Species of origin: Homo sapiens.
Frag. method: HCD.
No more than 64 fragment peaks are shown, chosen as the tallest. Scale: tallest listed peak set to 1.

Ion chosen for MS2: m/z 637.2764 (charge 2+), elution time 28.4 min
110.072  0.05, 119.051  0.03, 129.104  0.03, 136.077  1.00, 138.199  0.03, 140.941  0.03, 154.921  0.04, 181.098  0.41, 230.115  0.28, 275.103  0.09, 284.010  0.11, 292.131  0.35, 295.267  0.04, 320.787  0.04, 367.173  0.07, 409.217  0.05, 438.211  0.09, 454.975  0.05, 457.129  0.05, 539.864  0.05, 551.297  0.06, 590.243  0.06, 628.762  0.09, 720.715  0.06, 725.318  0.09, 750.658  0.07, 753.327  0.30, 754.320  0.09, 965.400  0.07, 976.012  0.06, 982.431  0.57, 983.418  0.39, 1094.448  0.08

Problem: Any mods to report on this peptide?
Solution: No.

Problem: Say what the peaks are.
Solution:
y_2 +PN: 230.115
y_3 +H: 367.173
y_4 +A: 438.211
y_5 +L: 551.297
y_9: 982.431
b_2 +YQ: 292.131
y_9-17: 965.400
b_2-17: 275.103
parent-17^2+: 628.762
Imm-H: 110.072
Imm-Y: 136.077

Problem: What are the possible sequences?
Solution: YQDDNSLAHPN
Confidence: 0.99